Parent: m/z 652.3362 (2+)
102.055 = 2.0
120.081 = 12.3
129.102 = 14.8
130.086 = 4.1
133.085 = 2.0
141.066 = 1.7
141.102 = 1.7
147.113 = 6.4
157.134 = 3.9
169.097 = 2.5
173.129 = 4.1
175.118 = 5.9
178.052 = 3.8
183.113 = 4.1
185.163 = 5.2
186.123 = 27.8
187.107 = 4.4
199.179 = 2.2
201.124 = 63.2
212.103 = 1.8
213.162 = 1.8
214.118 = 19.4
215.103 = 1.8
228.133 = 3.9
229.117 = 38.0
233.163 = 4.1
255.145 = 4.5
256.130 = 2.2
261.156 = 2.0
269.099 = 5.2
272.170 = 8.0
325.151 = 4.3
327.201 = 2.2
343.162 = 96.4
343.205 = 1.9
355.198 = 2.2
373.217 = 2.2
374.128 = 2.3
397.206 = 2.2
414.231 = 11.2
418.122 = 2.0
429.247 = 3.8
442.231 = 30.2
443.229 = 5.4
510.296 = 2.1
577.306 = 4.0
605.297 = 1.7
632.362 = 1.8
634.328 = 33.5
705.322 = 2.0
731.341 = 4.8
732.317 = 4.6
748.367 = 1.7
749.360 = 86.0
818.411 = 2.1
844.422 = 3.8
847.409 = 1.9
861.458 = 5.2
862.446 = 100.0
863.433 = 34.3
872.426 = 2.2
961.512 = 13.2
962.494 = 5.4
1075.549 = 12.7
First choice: DINVIN[Deamidated]GGFTPR - confident, 99%
Mods: deamidation on N6; Molecular formula: C57H90N16O19; Calculated monoisotopic mass: 1302.6568 Da; Precursor mass error: +0.8 ppm; Backbone bonds with an ion: 9 of 11; Protein match: Uncharacterized protein YjdH (yjdH, O31649); Residues: 80-91
Peak assignments: 175.118: y1 +R, 272.170: y2 +P, 373.217: y3 +T, 577.306: y5 +GF, 634.328: y6 +G, 749.360: y7 +N[Deamidated], 862.446: y8 +I, 961.512: y9 +V, 1075.549: y10 +N, 229.117: b2 +DI, 343.162: b3 +N, 442.231: b4 +V, 255.145: y2-NH3, 731.341: y7-H2O, 732.317: y7-NH3, 844.422: y8-H2O, 325.151: b3-H2O, 201.124: a2, 414.231: a4, 186.123: int. NV-CO, 214.118: int. NV, 228.133: int. IN, 327.201: int. INV, 120.081: imm. F

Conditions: The sample derives from Bacillus subtilis. Sample conditions: strain: NCIB3610. The proteins were cleaved with trypsin. These spectra were measured on Q Exactive.